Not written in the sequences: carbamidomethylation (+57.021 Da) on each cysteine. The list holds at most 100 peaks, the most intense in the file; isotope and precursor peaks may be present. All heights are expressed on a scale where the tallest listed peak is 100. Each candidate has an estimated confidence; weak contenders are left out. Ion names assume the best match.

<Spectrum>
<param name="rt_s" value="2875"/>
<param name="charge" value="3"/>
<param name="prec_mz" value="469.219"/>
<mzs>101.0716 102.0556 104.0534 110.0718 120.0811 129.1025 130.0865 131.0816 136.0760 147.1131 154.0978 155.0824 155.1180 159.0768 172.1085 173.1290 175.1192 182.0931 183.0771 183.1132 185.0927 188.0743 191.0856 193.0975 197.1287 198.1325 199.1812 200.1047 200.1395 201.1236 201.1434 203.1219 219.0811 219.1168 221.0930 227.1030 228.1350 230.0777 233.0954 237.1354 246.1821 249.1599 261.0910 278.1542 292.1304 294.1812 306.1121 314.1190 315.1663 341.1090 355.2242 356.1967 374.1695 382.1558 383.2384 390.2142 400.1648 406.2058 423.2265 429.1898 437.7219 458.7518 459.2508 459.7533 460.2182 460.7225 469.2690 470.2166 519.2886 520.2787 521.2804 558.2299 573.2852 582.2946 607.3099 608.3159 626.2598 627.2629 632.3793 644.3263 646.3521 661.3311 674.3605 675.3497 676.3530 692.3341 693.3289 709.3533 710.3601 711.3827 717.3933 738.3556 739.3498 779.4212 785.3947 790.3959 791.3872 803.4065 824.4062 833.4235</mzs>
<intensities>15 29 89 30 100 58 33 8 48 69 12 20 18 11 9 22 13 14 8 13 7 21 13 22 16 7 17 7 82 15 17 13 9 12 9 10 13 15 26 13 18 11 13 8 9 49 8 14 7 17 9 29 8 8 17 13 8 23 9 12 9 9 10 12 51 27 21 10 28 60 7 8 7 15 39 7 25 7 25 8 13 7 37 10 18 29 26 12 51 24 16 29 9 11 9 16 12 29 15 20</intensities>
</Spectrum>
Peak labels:
Q immonium: 101.0716
E immonium: 102.0556
M immonium: 104.0534
H immonium: 110.0718
y_1-H2O: 129.1025
y_1-NH3: 130.0865
Y immonium: 136.0760
y_1: 147.1131
GGD internal: 230.0777
a_2: 233.0954
y_2: 246.1821
b_2: 261.0910
y_3: 383.2384
YQH internal: 429.1898
y_7++: 458.7518
y_7++ 13C: 459.2508
EYQH internal: 558.2299
y_10++: 573.2852
y_5: 674.3605
y_6-H2O: 785.3947
y_6: 803.4065
Peptide candidates:
- MEGGDLEYQHVK - 99%
Molecular formula: C60H92N16O21S
Theoretical neutral mass: 1404.6344 Da
Intensity explained: 29%
Order taken from the database: M1-E2, G3-D5, Y8-Q9

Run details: Digestion of the proteins employed trypsin. Precursor fragmentation: HCD.